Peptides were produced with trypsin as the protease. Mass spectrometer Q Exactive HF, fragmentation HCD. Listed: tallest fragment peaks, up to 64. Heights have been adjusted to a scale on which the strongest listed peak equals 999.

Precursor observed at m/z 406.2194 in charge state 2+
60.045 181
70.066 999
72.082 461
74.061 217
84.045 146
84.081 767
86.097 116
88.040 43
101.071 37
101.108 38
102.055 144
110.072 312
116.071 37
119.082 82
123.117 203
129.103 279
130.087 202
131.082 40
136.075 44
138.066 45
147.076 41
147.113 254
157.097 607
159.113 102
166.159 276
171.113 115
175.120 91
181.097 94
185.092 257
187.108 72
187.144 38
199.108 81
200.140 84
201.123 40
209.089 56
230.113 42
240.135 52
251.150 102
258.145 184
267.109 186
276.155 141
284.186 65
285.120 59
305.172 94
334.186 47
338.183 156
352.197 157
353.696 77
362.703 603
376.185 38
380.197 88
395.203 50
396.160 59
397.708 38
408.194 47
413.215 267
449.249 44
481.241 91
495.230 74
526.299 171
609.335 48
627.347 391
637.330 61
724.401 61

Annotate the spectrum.
y1 +K 147.11; y2 +E 276.16; y3 +H 413.22; y4 +L 526.30; y5 +T 627.35; y6 +P 724.40; y6++ 362.70; b2 +SP 185.09; y1-H2O 129.10; y1-NH3 130.09; y3-H2O 395.20; y5-H2O 609.34; y5-H2O++ 305.17; y6-H2O++ 353.70; a1 60.05; a2 157.10; a3 258.15; prec-NH3++ 397.71; int(PT-CO) 171.11; int(PT-H2O) 181.10; int(PT) 199.11; int(LH) 251.15; int(HE) 267.11; int(TLH-H2O) 334.19; int(TLH) 352.20; int(PTLH) 449.25; int(TLHE) 481.24; Imm-P 70.07; Imm-T 74.06; Imm-E-H2O 84.05; Imm-K-NH3 84.08; Imm-L/I 86.10; Imm-K 101.11; Imm-E 102.06; Imm-H 110.07

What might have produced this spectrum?
SPTLHEK
Reliability: 99%
Lower-ranked matches: none in contention

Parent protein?
Fatty-acid and retinol-binding protein 1 (far-1, P34382, Caenorhabditis elegans), residues 81 to 87.

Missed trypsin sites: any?
None.